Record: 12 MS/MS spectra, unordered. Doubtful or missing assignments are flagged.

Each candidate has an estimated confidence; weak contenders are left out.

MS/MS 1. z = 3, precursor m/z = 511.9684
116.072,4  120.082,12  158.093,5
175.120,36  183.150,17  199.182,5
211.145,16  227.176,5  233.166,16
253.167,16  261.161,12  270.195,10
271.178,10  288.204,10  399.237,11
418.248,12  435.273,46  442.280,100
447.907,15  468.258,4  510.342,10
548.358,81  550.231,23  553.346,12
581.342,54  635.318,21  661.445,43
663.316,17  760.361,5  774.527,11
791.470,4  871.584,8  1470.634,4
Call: LREC[Trioxidation]LPLIIFLR
Confidence: 90%
Assignments:
120.082  imm. F
158.093  y1-NH3
175.120  y1
183.150  int(LP-CO)
199.182  int(LI-CO)
211.145  int(LP)
227.176  int(LI)
233.166  int(IF-CO)
253.167  b2-NH3
261.161  int(IF)
270.195  b2
271.178  y2-NH3
288.204  y2
399.237  b3
418.248  y3-NH3
435.273  y3
548.358  y4
550.231  b4
635.318  a5
661.445  y5
663.316  b5
774.527  y6
871.584  y7

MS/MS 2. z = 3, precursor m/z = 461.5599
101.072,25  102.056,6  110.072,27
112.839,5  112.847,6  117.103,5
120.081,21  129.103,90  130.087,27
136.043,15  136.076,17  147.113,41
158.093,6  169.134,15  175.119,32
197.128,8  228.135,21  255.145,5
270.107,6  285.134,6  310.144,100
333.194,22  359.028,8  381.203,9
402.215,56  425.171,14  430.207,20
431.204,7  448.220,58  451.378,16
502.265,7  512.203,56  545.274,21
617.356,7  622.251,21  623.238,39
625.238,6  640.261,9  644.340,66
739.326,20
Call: KFGDPVVQSDM[Dioxidation]K
Confidence: 90%
Assignments:
101.072  imm. Q
120.081  imm. F
129.103  y1-H2O
130.087  y1-NH3
147.113  y1
158.093  b3-H2O++
169.134  int(PV-CO)
197.128  int(PV)
228.135  int(VQ)
270.107  int(GDP)
310.144  y2
333.194  b3
425.171  y3
430.207  b4-H2O
448.220  b4
512.203  y4
545.274  b5
622.251  y5-H2O
623.238  y5-NH3
640.261  y5
644.340  b6
739.326  y6

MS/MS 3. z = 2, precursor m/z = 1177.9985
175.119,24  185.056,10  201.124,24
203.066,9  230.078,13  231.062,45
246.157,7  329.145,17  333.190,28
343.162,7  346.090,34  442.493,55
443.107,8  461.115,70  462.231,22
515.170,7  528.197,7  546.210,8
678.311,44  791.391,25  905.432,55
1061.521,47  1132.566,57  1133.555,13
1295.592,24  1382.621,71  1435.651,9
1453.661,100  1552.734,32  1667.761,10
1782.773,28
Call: DDDDINDVASM[Dioxidation]AGVNLSEESAR
Confidence: 90%
Assignments:
175.119  y1
201.124  int(LS)
203.066  a2
230.078  int(ND)
231.062  b2
246.157  y2
329.145  int(NDV)
333.190  y3
343.162  int(DIN)
346.090  b3
443.107  b4-H2O
461.115  b4
462.231  y4
678.311  y6
791.391  y7
905.432  y8
1061.521  y10
1132.566  y11
1295.592  y12
1382.621  y13
1435.651  y14-H2O
1453.661  y14
1552.734  y15
1667.761  y16

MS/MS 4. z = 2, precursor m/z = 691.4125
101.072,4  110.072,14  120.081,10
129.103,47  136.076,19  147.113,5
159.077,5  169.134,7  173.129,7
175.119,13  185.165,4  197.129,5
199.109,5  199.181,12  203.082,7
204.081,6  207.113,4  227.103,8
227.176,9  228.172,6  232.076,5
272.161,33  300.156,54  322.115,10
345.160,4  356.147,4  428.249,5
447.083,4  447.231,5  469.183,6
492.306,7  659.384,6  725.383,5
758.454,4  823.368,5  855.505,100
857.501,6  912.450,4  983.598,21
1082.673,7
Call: [Formyl]-SALVKPVTINVGR
Confidence: 45%
Other candidates: S[Formyl]ALVKPVTINVGR, probability 25%
The peaks do not settle the modification site.
Assignments under the best match:
159.077  a2
169.134  int(PV-CO)
175.119  y1
197.129  int(PV)
228.172  int(VK)
272.161  a3
300.156  b3
428.249  int(VTIN)
492.306  y9++
659.384  y6
758.454  y7
855.505  y8
983.598  y9
1082.673  y10

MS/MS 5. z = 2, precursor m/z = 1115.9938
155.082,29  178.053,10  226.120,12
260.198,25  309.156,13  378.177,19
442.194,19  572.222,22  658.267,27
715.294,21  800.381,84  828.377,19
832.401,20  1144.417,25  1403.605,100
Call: PGATDTDGIPEETDGDADVDLK
Confidence: 90%
Assignments:
155.082  b2
226.120  b3
260.198  y2
309.156  b4-H2O
442.194  b5
572.222  int(PEETD)
658.267  b7
715.294  b8
800.381  a9
828.377  b9
832.401  y8
1403.605  y13

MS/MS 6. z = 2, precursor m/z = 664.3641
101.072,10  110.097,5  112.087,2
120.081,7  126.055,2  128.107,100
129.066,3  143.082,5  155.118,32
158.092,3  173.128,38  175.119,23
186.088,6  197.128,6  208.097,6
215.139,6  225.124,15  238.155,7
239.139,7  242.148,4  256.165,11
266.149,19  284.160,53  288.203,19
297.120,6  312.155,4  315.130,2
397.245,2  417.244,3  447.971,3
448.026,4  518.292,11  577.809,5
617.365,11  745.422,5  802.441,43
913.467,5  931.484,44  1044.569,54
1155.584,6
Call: [Delta:H(2)C(2)]-GISIKLQEEER
Confidence: 35%
Assignments:
101.072  imm. Q
112.087  imm. R-NH3
158.092  y1-NH3
175.119  y1
197.128  b2
256.165  a3
266.149  b3-H2O
284.160  b3
397.245  b4
913.467  y7-H2O
931.484  y7
1044.569  y8

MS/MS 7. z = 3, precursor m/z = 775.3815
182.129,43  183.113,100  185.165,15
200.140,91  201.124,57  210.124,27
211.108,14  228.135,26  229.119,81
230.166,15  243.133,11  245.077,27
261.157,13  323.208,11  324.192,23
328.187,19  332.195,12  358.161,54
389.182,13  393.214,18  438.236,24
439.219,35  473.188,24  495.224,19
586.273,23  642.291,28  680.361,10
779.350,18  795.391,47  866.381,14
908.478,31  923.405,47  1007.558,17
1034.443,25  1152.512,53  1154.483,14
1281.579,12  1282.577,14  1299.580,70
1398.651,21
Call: QVLDLEDLVFTQGSHFM[Dioxidation]ANK
Confidence: 90%
Assignments:
200.140  a2
201.124  int(LD-CO)
210.124  b2-H2O
211.108  b2-NH3
228.135  b2
229.119  int(LD)
243.133  int(LE)
245.077  int(ED)
261.157  y2
323.208  b3-H2O
324.192  b3-NH3
328.187  int(VLD)
332.195  y3
358.161  int(DLE)
438.236  b4-H2O
439.219  b4-NH3
473.188  int(DLED)
495.224  y4
642.291  y5
680.361  b6-H2O
779.350  y6
795.391  b7-H2O
866.381  y7
908.478  b8-H2O
923.405  y8
1034.443  y9-NH3
1152.512  y10
1281.579  y11-H2O
1282.577  y11-H2O iso1
1299.580  y11
1398.651  y12

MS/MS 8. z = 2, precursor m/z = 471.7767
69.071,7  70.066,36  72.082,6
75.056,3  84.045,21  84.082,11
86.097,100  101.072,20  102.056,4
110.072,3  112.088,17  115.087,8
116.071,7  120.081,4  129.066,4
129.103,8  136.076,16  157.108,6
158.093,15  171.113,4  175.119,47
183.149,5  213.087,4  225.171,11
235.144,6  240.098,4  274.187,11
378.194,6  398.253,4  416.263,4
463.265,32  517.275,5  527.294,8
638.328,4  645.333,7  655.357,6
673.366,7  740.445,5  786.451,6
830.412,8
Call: RIQEQLR
Confidence: 90%
Assignments:
84.045  imm. E-H2O
86.097  imm. L/I
101.072  imm. Q
102.056  imm. E
112.088  imm. R-NH3
157.108  y1-H2O
158.093  y1-NH3
175.119  y1
398.253  b3
416.263  y3
463.265  prec-NH3++
527.294  b4
638.328  b5-NH3
655.357  b5
673.366  y5
786.451  y6

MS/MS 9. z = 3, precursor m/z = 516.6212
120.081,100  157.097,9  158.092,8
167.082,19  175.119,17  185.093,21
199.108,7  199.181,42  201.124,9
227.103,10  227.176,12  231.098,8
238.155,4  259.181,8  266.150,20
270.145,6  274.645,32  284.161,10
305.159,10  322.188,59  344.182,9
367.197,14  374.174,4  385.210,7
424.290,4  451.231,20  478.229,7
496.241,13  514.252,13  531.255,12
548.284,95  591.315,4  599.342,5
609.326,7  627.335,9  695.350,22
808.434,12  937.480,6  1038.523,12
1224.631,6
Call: LLPSVTELFPEFR
Confidence: 99%
Assignments:
120.081  imm. F
157.097  int(PS-CO)
158.092  y1-NH3
167.082  int(PS-H2O)
175.119  y1
185.093  int(PS)
199.108  int(PE-CO)
199.181  a2
201.124  int(VT)
227.103  int(PE)
227.176  b2
231.098  int(TE)
266.150  int(PSV-H2O)
274.645  y4++
284.161  int(PSV)
305.159  y2-NH3
322.188  y2
344.182  int(TEL)
374.174  int(FPE)
385.210  int(PSVT)
451.231  y3
514.252  int(PSVTE)
531.255  y4-NH3
548.284  y4
627.335  int(PSVTEL)
695.350  y5
808.434  y6
937.480  y7
1038.523  y8
1224.631  y10

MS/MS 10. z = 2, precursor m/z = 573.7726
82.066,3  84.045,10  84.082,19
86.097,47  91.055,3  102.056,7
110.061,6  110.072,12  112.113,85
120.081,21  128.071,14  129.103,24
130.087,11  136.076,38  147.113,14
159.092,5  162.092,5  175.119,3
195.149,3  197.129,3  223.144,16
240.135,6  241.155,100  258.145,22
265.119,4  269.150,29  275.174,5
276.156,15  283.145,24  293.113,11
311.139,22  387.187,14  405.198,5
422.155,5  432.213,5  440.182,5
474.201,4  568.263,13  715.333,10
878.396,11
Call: [Delta:H(2)C(2)]-ELYFYEEK
Confidence: 90%
Assignments:
84.045  imm. E-H2O
84.082  imm. K-NH3
86.097  imm. L/I
102.056  imm. E
120.081  imm. F
128.071  a1
129.103  y1-H2O
130.087  y1-NH3
136.076  imm. Y
147.113  y1
241.155  a2
258.145  y2-H2O
265.119  int(YE-CO)
269.150  b2
276.156  y2
283.145  int(YF-CO)
293.113  int(YE)
311.139  int(YF)
387.187  y3-H2O
405.198  y3
422.155  int(YEE)
432.213  b3
440.182  int(FYE)
474.201  int(YFY)
568.263  y4
715.333  y5
878.396  y6

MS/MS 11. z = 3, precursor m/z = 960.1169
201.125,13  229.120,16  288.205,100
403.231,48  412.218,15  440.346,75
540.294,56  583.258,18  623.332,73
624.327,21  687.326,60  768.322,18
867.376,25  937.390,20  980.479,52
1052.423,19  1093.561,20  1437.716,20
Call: VEESGEHVILGTGELYLDC[Trioxidation]VM[Oxidation]HDLR
Confidence: 85%
Assignments:
201.125  a2
229.120  b2
288.205  y2
403.231  y3
540.294  y4
583.258  y9++
623.332  y5-CH4SO
687.326  y5
768.322  b7
867.376  b8
937.390  y7
980.479  b9
1052.423  y8
1093.561  b10
1437.716  b14

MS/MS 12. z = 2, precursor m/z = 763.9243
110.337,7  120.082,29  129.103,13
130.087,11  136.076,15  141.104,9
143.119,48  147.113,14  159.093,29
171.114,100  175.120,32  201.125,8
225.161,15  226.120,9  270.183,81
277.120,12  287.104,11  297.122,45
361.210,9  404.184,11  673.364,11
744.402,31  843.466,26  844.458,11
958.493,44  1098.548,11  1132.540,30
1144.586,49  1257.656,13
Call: AVVLWDVAS[Formyl]GQVVR
Confidence: 85%
Assignments:
143.119  a2
159.093  imm. W
171.114  b2
175.120  y1
270.183  b3
673.364  y6
744.402  y7
843.466  y8
958.493  y9
1144.586  y10
1257.656  y11

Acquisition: Taxon: Homo sapiens. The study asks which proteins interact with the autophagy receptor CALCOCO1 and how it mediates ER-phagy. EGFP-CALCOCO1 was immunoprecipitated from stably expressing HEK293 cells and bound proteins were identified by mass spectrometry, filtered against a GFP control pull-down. Sample details: strain: Flp-In T-REx HEK293; material: cell lysate; genotype: stable expression of EGFP-CALCOCO1; treatment: bait: EGFP-CALCOCO1; extract: GFP immunoprecipitate. The digestion used trypsin. Spectra from Q Exactive, fragmentation method HCD.